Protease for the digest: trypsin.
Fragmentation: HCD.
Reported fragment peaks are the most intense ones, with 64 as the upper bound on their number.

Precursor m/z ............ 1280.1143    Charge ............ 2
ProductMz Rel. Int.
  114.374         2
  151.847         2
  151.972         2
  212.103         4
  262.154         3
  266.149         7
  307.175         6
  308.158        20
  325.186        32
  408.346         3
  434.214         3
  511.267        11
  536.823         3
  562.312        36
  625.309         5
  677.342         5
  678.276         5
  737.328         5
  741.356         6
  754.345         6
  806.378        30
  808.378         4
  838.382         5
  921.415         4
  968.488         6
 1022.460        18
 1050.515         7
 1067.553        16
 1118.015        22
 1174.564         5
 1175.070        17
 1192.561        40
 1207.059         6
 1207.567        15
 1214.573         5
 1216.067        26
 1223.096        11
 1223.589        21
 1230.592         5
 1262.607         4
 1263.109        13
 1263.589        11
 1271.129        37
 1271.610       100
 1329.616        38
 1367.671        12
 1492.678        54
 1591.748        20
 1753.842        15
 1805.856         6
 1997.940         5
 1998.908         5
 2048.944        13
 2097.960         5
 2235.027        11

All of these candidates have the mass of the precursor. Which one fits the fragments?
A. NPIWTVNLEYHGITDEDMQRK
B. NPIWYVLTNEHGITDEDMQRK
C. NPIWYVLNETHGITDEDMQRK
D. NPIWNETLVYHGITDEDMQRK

The answer is D.

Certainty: 0.99
Matched peaks: [(1271.610, "prec-NH3^2"), (1492.678, "y12"), (1192.561, "y10"), (1329.616, "y11"), (1271.129, "prec-H2O^2"), (562.312, "y4"), (325.186, "b3"), (806.378, "y6"), (1118.015, "y18^2"), (1223.589, "y20^2 isotope"), (1591.748, "y13"), (308.158, "b3-NH3"), (1022.460, "y8"), (1067.553, "b9"), (1207.567, "b20^2 isotope"), (1753.842, "b15"), (2048.944, "y17"), (1367.671, "b11"), (2235.027, "y18"), (511.267, "b4"), (1223.096, "y20^2"), (1050.515, "b9-NH3"), (307.175, "b3-H2O"), (1805.856, "y15"), (754.345, "b6"), (1207.059, "b20^2"), (741.356, "internal-PIWNET"), (968.488, "b8"), (1997.940, "b17"), (737.328, "b6-NH3"), (838.382, "b7-NH3"), (1230.592, "b10"), (1214.573, "y20-NH3^2"), (1174.564, "y19^2"), (625.309, "b5"), (677.342, "y5"), (921.415, "y7"), (212.103, "b2")]